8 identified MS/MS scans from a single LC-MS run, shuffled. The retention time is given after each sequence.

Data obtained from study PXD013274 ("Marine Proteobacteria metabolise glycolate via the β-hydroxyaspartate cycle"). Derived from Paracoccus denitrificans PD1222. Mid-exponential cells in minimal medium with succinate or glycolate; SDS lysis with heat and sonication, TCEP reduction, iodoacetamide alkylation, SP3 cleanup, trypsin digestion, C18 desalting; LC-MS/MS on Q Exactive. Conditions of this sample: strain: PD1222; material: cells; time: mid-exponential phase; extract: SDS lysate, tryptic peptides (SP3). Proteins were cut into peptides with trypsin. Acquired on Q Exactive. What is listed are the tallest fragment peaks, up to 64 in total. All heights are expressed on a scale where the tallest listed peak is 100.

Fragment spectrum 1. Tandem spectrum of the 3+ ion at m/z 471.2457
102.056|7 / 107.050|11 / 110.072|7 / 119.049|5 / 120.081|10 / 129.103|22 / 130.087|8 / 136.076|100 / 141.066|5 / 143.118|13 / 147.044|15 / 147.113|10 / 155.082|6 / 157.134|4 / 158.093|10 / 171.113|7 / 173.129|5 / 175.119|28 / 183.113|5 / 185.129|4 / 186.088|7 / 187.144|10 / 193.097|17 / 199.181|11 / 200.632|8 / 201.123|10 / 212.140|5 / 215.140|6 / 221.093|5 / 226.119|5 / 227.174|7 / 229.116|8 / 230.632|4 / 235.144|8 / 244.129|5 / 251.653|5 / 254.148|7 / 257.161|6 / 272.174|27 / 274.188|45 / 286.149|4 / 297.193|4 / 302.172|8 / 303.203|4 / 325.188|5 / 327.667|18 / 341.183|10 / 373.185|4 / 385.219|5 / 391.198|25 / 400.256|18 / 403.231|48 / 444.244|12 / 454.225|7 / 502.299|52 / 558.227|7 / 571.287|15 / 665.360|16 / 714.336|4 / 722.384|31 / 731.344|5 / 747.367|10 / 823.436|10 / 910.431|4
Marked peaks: 136.076 -> Y immonium; 502.299 -> y4; 403.231 -> y3; 274.188 -> y2; 722.384 -> y6; 175.119 -> y1; 391.198 -> b3; 193.097 -> internal-GY-CO; 665.360 -> y5; 571.287 -> b5-H2O; 120.081 -> F immonium; 158.093 -> y1-NH3; 747.367 -> b7; 823.436 -> y7; 341.183 -> y9^3; 454.225 -> y8-NH3^2; 102.056 -> E immonium; 257.161 -> y2-NH3; 221.093 -> internal-GY; 385.219 -> y3-H2O; 251.653 -> y4^2; 244.129 -> b2; 226.119 -> b2-H2O; 286.149 -> b5-H2O^2; 373.185 -> b3-H2O; 910.431 -> b8
Leading candidate: KDFPTTGYVEVR 0.99
Elution time: 42.4 minutes

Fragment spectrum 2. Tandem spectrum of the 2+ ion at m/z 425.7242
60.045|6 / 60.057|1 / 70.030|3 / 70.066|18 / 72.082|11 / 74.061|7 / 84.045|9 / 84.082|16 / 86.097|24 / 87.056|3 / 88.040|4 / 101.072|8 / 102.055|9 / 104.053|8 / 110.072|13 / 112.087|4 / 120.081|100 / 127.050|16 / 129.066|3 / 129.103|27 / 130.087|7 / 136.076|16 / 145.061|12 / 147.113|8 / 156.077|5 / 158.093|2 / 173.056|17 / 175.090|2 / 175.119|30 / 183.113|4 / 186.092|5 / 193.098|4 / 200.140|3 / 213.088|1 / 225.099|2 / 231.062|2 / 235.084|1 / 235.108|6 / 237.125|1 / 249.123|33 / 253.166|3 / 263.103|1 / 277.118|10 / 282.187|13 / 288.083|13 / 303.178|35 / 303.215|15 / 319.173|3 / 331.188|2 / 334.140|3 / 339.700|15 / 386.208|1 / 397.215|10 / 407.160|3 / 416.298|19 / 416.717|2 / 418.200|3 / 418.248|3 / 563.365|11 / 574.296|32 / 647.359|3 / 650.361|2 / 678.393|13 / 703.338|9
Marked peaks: 120.081 -> F immonium; 175.119 -> y1; 86.097 -> L/I immonium; 416.298 -> y3; 173.056 -> b2; 84.082 -> K-NH3 immonium; 339.700 -> y5^2; 303.215 -> y2; 678.393 -> y5; 282.187 -> y4^2; 288.083 -> b3; 145.061 -> a2; 563.365 -> y4; 397.215 -> y6^2; 235.108 -> internal-DF-CO; 112.087 -> R-NH3 immonium; 88.040 -> D immonium; 158.093 -> y1-NH3; 416.717 -> p-H2O^2; 231.062 -> internal-DD; 331.188 -> y5-NH3^2; 263.103 -> internal-DF
Leading candidate: GDDFIKR 0.99
Elution time: 17.4 minutes

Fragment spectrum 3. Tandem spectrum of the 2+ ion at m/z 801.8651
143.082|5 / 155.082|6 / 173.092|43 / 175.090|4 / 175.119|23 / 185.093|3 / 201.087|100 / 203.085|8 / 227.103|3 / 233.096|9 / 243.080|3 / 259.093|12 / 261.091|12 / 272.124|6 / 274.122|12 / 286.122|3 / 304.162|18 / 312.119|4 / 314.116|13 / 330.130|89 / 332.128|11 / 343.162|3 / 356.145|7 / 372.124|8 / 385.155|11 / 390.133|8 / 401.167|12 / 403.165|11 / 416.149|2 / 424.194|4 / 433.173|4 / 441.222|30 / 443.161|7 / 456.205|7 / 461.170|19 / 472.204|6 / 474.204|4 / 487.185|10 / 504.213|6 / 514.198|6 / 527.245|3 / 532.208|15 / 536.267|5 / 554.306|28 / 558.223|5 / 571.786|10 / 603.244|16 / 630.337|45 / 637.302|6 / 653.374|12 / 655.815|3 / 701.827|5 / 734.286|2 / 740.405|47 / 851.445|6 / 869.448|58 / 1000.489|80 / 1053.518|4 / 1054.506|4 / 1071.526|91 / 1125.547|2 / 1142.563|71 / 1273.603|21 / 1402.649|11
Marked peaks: 201.087 -> b2; 1071.526 -> y9; 330.130 -> b3; 1000.489 -> y8; 1142.563 -> y10; 869.448 -> y7; 740.405 -> y6; 173.092 -> a2; 441.222 -> y3; 554.306 -> y4; 175.119 -> y1; 1273.603 -> y11; 461.170 -> b4; 304.162 -> y2; 603.244 -> b6; 532.208 -> b5; 314.116 -> internal-EMA-H2O; 261.091 -> internal-EM; 653.374 -> y5; 259.093 -> internal-EE; 274.122 -> internal-MAA; 403.165 -> internal-EMAA; 332.128 -> internal-EMA; 1402.649 -> y12; 571.786 -> y10^2; 233.096 -> internal-EM-CO; 203.085 -> internal-MA; 390.133 -> internal-EEM; 372.124 -> internal-EEM-H2O; 443.161 -> b4-H2O; 514.198 -> b5-H2O; 637.302 -> y11^2; 851.445 -> y7-H2O; 504.213 -> a5; 701.827 -> y12^2; 143.082 -> internal-AA; 536.267 -> y9^2; 175.090 -> internal-MA-CO; 433.173 -> a4; 1053.518 -> y9-H2O; 1054.506 -> y9-NH3; 424.194 -> y3-NH3; 312.119 -> b3-H2O; 243.080 -> internal-EM-H2O; 1125.547 -> y10-NH3; 734.286 -> b7
Leading candidate: AEEMAAMESVLHER 0.99
Elution time: 63.9 minutes

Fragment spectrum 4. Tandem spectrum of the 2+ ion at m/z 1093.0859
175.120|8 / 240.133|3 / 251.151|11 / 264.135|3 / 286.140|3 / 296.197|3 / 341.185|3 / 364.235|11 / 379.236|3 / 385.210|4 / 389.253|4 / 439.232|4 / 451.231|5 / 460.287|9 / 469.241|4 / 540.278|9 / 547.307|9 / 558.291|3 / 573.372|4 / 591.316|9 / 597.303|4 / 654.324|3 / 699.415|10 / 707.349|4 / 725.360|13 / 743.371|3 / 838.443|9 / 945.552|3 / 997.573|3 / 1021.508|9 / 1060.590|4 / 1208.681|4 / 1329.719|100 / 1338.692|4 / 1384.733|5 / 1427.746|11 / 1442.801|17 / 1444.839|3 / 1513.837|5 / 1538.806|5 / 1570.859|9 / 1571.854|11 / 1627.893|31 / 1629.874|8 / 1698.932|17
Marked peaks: 1329.719 -> y12; 1627.893 -> y16; 1698.932 -> y17; 1442.801 -> y13; 725.360 -> b10-H2O; 1571.854 -> y15 iso1; 1570.859 -> y15; 540.278 -> b7-H2O; 838.443 -> b11-H2O; 460.287 -> y4; 175.120 -> y1; 1513.837 -> y14; 1060.590 -> y9; 573.372 -> y5; 597.303 -> b8-H2O; 469.241 -> b6-H2O; 389.253 -> y3; 743.371 -> b10; 558.291 -> b7; 654.324 -> b9-H2O; 945.552 -> y8
Leading candidate: GAGTSLAGGALPTADC(cam)VIIATLR 0.99
Elution time: 112.6 minutes

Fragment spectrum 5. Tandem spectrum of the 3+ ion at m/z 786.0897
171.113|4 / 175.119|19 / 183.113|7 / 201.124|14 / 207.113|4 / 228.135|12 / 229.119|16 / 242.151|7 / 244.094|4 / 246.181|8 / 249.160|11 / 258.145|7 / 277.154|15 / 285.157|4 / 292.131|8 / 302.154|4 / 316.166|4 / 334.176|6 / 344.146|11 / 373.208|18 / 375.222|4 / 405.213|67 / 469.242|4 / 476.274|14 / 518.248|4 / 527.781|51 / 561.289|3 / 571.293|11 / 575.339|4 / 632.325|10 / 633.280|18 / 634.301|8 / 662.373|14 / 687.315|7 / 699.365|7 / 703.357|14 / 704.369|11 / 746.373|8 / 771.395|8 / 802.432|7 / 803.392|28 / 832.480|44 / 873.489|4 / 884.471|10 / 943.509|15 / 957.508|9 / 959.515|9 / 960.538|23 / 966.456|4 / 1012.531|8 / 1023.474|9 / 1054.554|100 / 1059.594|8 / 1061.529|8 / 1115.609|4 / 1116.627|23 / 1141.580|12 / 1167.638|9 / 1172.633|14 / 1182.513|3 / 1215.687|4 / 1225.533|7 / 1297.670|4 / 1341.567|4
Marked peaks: 832.480 -> y8; 960.538 -> y9; 1116.627 -> y11; 229.119 -> b2; 943.509 -> y9-NH3; 277.154 -> b5-H2O^2; 662.373 -> y6; 476.274 -> y4; 201.124 -> a2; 1141.580 -> b10; 571.293 -> b10^2; 344.146 -> b3; 884.471 -> b8; 246.181 -> y2; 771.395 -> b7; 1059.594 -> y10; 1012.531 -> b9; 258.145 -> internal-GLS; 1215.687 -> y12; 285.157 -> internal-GVQ; 575.339 -> y5; 1297.670 -> b12; 375.222 -> y3
Leading candidate: LDDVKEALQEVGVQGLSVTEVK 0.99
Probably co-isolated: VSFVASTEGGMDIEEVAASTPEK (3+), giving 334.176 -> b3; 373.208 -> y3; 561.289 -> y5; 632.325 -> y6; 802.432 -> y8
Elution time: 95.5 minutes

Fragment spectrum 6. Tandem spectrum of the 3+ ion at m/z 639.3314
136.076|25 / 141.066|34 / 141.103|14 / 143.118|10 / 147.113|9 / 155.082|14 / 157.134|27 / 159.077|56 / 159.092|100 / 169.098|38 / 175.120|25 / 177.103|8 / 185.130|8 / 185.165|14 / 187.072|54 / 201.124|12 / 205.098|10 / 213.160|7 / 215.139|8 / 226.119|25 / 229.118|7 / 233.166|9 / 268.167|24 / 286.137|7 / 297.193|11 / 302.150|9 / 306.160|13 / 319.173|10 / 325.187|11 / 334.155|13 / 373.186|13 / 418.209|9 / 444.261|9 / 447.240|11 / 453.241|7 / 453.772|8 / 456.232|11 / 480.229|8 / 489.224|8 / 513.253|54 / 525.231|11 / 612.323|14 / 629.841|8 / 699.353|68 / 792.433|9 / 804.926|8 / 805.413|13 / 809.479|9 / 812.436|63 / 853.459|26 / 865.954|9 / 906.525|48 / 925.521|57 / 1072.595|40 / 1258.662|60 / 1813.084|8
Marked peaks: 159.092 -> W immonium; 699.353 -> y7; 812.436 -> y8; 1258.662 -> y11; 925.521 -> y9; 159.077 -> a2; 187.072 -> b2; 513.253 -> y5; 1072.595 -> y10; 169.098 -> internal-PA; 175.120 -> y1; 226.119 -> internal-GPA; 268.167 -> internal-PAV; 155.082 -> internal-GP; 612.323 -> y6; 141.103 -> internal-PA-CO; 334.155 -> internal-WF; 306.160 -> internal-WF-CO; 373.186 -> internal-FGPA; 201.124 -> internal-LS; 325.187 -> internal-GPAV; 456.232 -> y4; 447.240 -> internal-WFL; 205.098 -> internal-FG; 319.173 -> y3; 302.150 -> y3-NH3; 177.103 -> internal-FG-CO; 629.841 -> y11^2
Leading candidate: GEFGPAVWFLLSVGHSGR 0.99
Elution time: 126.1 minutes

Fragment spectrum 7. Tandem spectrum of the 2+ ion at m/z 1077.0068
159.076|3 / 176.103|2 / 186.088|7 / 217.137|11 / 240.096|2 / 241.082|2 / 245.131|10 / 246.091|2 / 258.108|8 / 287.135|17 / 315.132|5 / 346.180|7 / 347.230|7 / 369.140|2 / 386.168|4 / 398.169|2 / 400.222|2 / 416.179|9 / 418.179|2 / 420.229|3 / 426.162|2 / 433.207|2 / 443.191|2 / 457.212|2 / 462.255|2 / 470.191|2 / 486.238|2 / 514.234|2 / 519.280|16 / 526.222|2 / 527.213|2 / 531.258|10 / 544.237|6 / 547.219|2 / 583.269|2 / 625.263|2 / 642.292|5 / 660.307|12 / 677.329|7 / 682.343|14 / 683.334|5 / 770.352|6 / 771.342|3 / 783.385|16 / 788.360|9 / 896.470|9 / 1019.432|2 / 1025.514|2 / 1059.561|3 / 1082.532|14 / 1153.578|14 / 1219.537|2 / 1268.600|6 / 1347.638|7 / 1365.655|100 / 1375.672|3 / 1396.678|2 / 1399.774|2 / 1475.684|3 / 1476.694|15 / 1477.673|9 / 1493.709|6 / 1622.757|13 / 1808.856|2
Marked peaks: 1365.655 -> y13; 287.135 -> internal-TGQ; 783.385 -> y7; 519.280 -> y5; 1476.694 -> y14-NH3; 682.343 -> y6; 1153.578 -> y11; 1082.532 -> y10; 1622.757 -> y15; 660.307 -> b6; 217.137 -> a2; 531.258 -> b5; 245.131 -> b2; 416.179 -> internal-TGQE; 788.360 -> b7; 896.470 -> y8; 258.108 -> internal-QE; 346.180 -> b3; 186.088 -> internal-GQ; 347.230 -> y3; 1347.638 -> y13-H2O; 770.352 -> b7-H2O; 1493.709 -> y14; 1268.600 -> y12; 683.334 -> y13^2; 642.292 -> b6-H2O; 315.132 -> internal-GQE; 386.168 -> internal-QEQ; 159.076 -> internal-TG; 771.342 -> b7-NH3; 1475.684 -> y14-H2O; 1025.514 -> y9; 443.191 -> internal-GQEQ; 514.234 -> b5-NH3; 583.269 -> internal-PDAGEI; 470.191 -> internal-EQPD; 462.255 -> y4; 240.096 -> internal-QE-H2O; 400.222 -> internal-LTGQ
Leading candidate: MLTGQEQPDAGEITYGDTVK 0.99
Elution time: 54.0 minutes

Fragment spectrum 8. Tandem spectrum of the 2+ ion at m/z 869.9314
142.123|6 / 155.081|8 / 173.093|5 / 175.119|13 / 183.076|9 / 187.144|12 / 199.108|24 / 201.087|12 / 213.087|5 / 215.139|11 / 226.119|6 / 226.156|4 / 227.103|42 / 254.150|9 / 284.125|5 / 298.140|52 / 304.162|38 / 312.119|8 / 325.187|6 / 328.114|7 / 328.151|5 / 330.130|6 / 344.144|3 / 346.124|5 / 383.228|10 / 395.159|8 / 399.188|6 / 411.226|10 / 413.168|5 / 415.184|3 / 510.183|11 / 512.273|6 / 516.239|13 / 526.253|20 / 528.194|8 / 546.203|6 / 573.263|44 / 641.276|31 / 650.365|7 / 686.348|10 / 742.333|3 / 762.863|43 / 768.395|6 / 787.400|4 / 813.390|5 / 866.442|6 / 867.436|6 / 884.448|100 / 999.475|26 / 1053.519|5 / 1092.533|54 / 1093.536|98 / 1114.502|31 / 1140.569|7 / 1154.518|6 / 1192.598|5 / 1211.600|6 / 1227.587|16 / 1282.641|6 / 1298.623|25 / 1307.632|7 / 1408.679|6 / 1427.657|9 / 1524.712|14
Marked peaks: 884.448 -> y8; 298.140 -> internal-PEA; 573.263 -> y5; 762.863 -> y14^2; 227.103 -> internal-PE; 304.162 -> y2; 641.276 -> internal-PEALDD; 1114.502 -> y10; 999.475 -> y9; 1298.623 -> y12; 199.108 -> internal-TP; 526.253 -> internal-PEALD; 1227.587 -> y11; 1524.712 -> y14; 175.119 -> y1; 516.239 -> y4; 201.087 -> internal-EA; 187.144 -> a2; 215.139 -> b2; 411.226 -> internal-PEAL; 686.348 -> y6; 183.076 -> internal-EA-H2O; 1427.657 -> y13; 155.081 -> internal-GP; 328.114 -> internal-DDP; 866.442 -> y8-H2O; 399.188 -> internal-TPEA; 512.273 -> b5; 813.390 -> y15^2; 173.093 -> internal-EA-CO; 328.151 -> internal-TPE; 213.087 -> internal-DP; 1053.519 -> b10; 787.400 -> y7; 344.144 -> internal-LDD; 415.184 -> internal-ALDD
Leading candidate: ITPEALDDPTIGPDER 0.99
Elution time: 59.2 minutes